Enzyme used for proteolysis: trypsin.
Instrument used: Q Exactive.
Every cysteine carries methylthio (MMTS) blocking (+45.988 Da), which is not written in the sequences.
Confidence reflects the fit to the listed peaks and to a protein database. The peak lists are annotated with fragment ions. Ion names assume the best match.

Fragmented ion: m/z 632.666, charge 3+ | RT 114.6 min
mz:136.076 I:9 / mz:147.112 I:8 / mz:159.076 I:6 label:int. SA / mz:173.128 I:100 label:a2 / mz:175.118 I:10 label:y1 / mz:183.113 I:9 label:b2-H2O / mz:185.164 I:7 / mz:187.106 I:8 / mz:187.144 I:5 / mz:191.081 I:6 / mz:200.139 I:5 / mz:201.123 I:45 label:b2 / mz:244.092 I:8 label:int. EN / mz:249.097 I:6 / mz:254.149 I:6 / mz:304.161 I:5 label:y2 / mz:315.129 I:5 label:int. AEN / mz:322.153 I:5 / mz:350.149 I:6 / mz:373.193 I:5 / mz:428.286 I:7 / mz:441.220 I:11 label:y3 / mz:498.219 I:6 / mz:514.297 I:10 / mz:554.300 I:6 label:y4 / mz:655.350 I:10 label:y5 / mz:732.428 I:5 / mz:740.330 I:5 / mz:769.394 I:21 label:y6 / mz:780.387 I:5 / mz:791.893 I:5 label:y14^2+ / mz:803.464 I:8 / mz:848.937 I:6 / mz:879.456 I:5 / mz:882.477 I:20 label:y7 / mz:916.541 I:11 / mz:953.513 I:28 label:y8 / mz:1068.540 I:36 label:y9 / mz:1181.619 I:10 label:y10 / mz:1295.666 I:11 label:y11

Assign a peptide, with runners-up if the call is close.
TVLSAENLDALNTLHER
Confidence in the match: near certain, 99%

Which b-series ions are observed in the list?
b2.

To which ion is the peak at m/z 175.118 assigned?
m/z 175.118 is labelled y1, which refers to the last residue (R), charge 1+.